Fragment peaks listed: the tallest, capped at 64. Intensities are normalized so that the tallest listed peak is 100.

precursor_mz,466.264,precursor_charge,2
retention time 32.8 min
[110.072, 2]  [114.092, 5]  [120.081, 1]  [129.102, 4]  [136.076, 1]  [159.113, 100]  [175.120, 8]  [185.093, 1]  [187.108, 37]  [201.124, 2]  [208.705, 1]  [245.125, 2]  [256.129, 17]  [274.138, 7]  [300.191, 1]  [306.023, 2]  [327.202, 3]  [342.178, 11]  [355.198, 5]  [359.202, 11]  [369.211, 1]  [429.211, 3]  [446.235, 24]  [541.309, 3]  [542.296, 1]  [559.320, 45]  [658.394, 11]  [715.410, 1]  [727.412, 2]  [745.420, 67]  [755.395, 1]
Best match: SVSVLSPSR
How sure: almost certain
Mods: none; Molecular formula: C39H70N12O14; Calculated mass: 930.5134 Da; Explained intensity: 94%; Bonds covered: 6 of 8; Precursor neutral mass: 930.513 Da; Stretches of unproven order: S1-V2, P7-S8
Marked peaks: 159.11 (a2); 175.12 (y1); 185.09 (internal SP); 187.11 (b2); 201.12 (internal LS); 245.13 (y2-17); 256.13 (b3-18); 274.14 (b3); 300.19 (internal SVL); 342.18 (y3-17); 355.20 (b4-18); 359.20 (y3); 429.21 (y4-17); 446.24 (y4); 541.31 (y5-18); 542.30 (y5-17); 559.32 (y5); 658.39 (y6); 727.41 (y7-18); 745.42 (y7)

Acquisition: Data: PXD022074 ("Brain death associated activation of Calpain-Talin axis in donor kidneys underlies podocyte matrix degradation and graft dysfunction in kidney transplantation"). Taxonomy: Homo sapiens. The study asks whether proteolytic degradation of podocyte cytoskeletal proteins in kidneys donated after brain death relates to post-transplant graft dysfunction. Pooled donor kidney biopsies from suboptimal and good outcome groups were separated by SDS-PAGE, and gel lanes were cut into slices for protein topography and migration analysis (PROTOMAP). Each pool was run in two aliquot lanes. Sample conditions: run type: fraction series; material: kidney cortex biopsy, pooled; fraction: gel slice 13. Digestion was done with trypsin. The experiment used Q Exactive HF as its mass spectrometer.